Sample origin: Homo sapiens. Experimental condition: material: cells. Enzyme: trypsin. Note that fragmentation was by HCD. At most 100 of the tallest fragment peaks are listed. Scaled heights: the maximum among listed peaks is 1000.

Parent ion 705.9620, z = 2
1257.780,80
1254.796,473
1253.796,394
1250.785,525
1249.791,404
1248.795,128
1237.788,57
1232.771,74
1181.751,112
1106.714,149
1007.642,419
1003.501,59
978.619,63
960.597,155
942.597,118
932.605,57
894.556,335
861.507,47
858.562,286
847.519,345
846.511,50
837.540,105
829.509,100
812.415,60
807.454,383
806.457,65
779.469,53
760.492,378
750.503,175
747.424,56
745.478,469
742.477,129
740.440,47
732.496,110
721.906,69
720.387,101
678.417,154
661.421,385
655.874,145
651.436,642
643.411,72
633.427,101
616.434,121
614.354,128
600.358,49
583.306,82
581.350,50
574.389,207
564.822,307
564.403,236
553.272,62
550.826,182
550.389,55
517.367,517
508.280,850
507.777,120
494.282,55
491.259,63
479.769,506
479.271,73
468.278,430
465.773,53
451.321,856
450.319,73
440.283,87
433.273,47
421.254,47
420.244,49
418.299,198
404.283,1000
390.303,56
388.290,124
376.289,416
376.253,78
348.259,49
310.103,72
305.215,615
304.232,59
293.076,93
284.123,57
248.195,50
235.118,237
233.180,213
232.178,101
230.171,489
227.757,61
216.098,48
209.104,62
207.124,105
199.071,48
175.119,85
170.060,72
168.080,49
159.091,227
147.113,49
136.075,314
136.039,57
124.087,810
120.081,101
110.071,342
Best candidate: [+304.2071]-VLGSVSLK[+304.2071], probability 99%
Mods: a TMTpro tag on the N-terminus and a TMTpro tag on K8 | Error: -0.6 ppm | Matched intensity: 38% | Bond coverage: 7 of 7 | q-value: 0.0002 | Protein: Peroxisomal biogenesis factor 3 (PEX3, P56589) | Species: Homo sapiens | Neutral mass: 1409.909 Da | Order not shown by the fragments: none
Annotation: 451.321 y1; 564.403 y2; 651.436 y3; 750.503 y4; 837.540 y5; 894.556 y6; 1007.642 y7; 404.283 b1; 517.367 b2; 574.389 b3; 661.421 b4; 760.492 b5; 847.519 b6; 960.597 b7; 633.427 y3-H2O; 732.496 y4-H2O; 643.411 b4-H2O; 742.477 b5-H2O; 829.509 b6-H2O; 942.597 b7-H2O; 376.289 a1; 932.605 a7; 305.215 intact tag